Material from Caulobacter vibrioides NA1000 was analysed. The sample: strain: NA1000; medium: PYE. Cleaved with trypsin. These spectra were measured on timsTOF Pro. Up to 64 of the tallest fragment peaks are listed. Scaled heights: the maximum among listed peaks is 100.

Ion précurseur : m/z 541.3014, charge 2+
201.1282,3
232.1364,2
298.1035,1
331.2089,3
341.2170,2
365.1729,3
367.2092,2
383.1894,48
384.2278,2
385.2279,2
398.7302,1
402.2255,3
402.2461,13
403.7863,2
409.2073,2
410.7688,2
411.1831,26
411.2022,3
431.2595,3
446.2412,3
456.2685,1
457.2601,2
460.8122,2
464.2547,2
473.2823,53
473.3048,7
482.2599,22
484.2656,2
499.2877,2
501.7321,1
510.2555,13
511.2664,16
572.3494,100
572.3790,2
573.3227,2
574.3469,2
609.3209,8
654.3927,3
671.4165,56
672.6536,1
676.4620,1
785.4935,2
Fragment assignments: 232.1364 (y2); 331.2089 (y3); 402.2461 (y4); 473.2823 (y5); 572.3494 (y6); 671.4165 (y7); 298.1035 (b3); 411.1831 (b4); 510.2555 (b5); 609.3209 (b6); 654.3927 (y7-NH3); 383.1894 (a4); 482.2599 (a5); 341.2170 (int VVAA)
Top hit: (pyro)-QADIVVAAVGR - 0.99
Monoisotopic mass: 1080.5928 Da | Precursor error: -4.2 ppm | Share of listed intensity explained: 82% | Backbone bonds with an ion: 7 of 10 | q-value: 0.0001 | From protein: Bifunctional protein FolD (folD, B8H4A3) | Residues: 203-213 | Precursor neutral mass: 1080.588 Da | Order not fixed by the main ion series: Q1-D3, G10-R11